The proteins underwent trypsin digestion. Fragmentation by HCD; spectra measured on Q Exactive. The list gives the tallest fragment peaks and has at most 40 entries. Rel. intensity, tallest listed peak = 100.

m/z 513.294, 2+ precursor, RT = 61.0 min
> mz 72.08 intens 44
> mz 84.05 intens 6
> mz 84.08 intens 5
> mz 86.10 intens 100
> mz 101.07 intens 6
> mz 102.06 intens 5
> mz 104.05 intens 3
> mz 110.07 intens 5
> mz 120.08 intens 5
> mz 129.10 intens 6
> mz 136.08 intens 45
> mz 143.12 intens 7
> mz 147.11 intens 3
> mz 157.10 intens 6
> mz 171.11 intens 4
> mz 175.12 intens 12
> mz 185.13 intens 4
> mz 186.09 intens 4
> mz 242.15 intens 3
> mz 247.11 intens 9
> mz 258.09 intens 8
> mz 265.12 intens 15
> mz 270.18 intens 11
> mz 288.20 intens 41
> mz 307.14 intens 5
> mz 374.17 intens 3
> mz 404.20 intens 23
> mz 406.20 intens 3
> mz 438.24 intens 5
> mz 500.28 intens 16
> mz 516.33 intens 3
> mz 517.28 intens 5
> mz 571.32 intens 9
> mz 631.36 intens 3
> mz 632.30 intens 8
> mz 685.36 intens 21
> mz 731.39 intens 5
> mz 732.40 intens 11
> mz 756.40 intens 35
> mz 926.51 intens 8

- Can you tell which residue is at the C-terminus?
  R, arginine.

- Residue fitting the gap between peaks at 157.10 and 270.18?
  The difference is 113.08, which corresponds to leucine or isoleucine (L/I), residue mass 113.08.

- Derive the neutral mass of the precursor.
  (m/z − 1.00728) × 2 = 1024.573 Da.

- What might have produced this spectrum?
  {"VGIANAPDIR": 0.99}

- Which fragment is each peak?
  immonium L/I at 86.10; immonium V at 72.08; y2 at 288.20; y7 at 756.40; y6 at 685.36; y4 at 500.28; y1 at 175.12; b3 at 270.18; y5 at 571.32; y9 at 926.51; GI-CO internal at 143.12; b2 at 157.10; a2 at 129.10; b5-NH3 at 438.24; GI internal at 171.11; IA internal at 185.13; AN internal at 186.09; GIA internal at 242.15

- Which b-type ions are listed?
  b2 and b3.

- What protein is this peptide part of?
  Deoxynucleoside triphosphate triphosphohydrolase SAMHD1 (NEMVEDRAFT_v1g246030, A7SLH5), residues 10 to 19.

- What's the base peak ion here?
  Ion: immonium L/I. m/z: 86.10. Corresponds to the immonium ion of leucine or isoleucine.